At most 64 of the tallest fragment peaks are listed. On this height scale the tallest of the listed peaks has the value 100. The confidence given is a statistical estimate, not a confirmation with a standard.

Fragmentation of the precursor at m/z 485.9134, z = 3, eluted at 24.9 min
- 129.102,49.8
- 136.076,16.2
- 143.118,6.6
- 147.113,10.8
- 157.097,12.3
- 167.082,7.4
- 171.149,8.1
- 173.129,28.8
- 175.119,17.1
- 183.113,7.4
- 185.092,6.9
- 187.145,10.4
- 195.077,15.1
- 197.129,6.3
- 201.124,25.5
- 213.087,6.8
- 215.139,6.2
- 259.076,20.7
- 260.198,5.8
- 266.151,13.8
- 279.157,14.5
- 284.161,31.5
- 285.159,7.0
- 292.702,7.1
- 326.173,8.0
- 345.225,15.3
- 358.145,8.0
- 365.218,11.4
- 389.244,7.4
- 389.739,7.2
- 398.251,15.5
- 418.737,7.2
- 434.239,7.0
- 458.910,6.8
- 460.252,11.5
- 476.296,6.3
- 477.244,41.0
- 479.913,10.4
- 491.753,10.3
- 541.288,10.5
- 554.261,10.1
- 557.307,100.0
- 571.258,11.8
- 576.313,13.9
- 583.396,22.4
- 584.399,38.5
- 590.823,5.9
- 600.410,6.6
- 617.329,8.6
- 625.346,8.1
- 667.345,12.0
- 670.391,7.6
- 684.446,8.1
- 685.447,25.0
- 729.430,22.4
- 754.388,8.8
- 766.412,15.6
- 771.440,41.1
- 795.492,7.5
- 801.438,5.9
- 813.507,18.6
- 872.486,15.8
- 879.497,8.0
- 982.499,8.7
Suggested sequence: QM[+15.9949]VVDIEGHVNKA (99%)
Mods: oxidation on M2; Chemical formula: C61H102N18O21S; Calculated mass: 1454.7188 Da; Precursor error: -0.3 ppm; Share of listed intensity explained: 15%; Bond coverage: 6 of 12; Order not fixed by the main ion series: Q1-M2, G8-A13
Annotation: 201.124 y2-NH3; 259.076 b2-NH3; 571.258 b5-H2O; 541.288 y10 2+; 479.913 precursor-H2O 3+; 491.753 y9 2+; 554.261 b10-NH3 2+; 754.388 y7; 982.499 y9; 625.346 y6; 358.145 b3-NH3; 434.239 y8 2+; 590.823 y11 2+
Looks chimeric with: STVHEIVLVGGSTR (3+), giving 175.119 y1; 477.244 y5; 576.313 y6; 667.345 b6; 766.412 b7; 879.497 b8

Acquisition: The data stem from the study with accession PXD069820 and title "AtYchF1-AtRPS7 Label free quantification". Sample from Arabidopsis thaliana. Label-free proteomics of Arabidopsis seedlings overexpressing AtYchF1 or AtRPS7 in their respective knockdown mutant backgrounds. Lines expressing interaction-deficient mutant forms are included to assess the functional significance of the YchF1–RPS7 interaction, with Columbia wild type as a control. Sample details: material: whole seedlings; time: 11 days old. Proteolysis was carried out with trypsin. MS2 spectra: HCD, acquired on Orbitrap Fusion Lumos.